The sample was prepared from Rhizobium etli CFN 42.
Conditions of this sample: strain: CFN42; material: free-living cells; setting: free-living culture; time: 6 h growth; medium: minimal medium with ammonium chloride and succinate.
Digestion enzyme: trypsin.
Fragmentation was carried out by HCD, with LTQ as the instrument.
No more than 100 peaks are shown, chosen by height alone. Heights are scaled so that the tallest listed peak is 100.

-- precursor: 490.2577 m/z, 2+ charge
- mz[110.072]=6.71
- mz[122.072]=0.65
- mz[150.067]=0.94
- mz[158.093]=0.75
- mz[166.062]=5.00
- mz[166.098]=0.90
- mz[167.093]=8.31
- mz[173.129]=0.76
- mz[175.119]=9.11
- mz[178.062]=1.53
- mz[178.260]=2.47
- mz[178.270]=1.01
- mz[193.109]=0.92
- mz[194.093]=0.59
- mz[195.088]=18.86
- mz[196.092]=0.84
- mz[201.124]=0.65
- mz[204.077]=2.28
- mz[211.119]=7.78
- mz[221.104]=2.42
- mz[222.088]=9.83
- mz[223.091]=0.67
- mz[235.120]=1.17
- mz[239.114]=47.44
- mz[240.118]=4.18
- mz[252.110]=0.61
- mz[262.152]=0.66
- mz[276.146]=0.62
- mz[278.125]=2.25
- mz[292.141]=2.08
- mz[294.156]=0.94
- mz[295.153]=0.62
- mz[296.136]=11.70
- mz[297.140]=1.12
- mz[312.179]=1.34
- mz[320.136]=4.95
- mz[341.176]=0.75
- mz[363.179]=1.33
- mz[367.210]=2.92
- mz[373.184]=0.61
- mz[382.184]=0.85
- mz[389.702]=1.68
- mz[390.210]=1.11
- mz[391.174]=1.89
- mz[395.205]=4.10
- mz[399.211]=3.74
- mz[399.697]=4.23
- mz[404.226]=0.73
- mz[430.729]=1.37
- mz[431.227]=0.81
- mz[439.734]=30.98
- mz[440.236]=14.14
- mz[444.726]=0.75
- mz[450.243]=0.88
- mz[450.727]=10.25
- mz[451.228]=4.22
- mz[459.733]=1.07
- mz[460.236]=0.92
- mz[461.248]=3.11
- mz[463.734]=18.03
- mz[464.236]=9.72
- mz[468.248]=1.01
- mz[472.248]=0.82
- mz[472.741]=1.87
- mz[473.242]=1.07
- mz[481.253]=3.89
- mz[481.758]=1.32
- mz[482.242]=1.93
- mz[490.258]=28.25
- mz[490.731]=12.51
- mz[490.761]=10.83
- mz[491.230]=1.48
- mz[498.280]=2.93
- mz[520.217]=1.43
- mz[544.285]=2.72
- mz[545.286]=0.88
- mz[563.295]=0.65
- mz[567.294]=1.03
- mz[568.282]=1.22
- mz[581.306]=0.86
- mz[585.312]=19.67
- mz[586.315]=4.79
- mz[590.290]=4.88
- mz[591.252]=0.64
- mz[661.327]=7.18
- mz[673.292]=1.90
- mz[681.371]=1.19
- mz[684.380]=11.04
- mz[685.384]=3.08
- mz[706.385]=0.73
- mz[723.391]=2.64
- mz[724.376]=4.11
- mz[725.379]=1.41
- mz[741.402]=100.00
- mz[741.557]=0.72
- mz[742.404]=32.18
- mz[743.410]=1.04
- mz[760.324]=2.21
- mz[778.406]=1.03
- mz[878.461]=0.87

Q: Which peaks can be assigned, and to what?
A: y7 741.402; b2 239.114; y7 iso1 742.404; y8 2+ 439.734; prec 2+ 490.258; y5 585.312; int. HG 195.088; y8 2+ iso1 440.236; b3 296.136; y6 684.380; prec 2+ iso1 490.761; y1 175.119; int. HG-CO 167.093; a2 211.119; Imm-H 110.072; y5 iso1 586.315; b2 iso1 240.118; y7-NH3 724.376; b4 395.205; prec-H2O 2+ 481.253; y3 399.211; y6 iso1 685.384; y4 498.280; a4 367.210; y7-H2O 723.391; b2-H2O 221.104; b3-H2O 278.125; b5 482.242; y7-NH3 iso1 725.379; y8-H2O 2+ 430.729; y2 312.179; prec-H2O 2+ iso1 481.758; y5-NH3 568.282; b3 iso1 297.140; y7 iso2 743.410; int. HGV 294.156; y8 878.461; b6 581.306; y3-NH3 382.184; int. HG iso1 196.092; y1-NH3 158.093; b6-H2O 563.295; y2-NH3 295.153

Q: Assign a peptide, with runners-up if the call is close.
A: THGVSVSHR, 99%

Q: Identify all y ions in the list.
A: y1, y2, y3, y4, y5, y6, y7 and y8.

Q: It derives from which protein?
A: Large ribosomal subunit protein uL3 (rplC, Q2K9L6), residues 134 to 142.

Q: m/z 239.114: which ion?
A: You are looking at b2 at m/z 239.114, which corresponds to the first 2 residues (TH), charge 1+.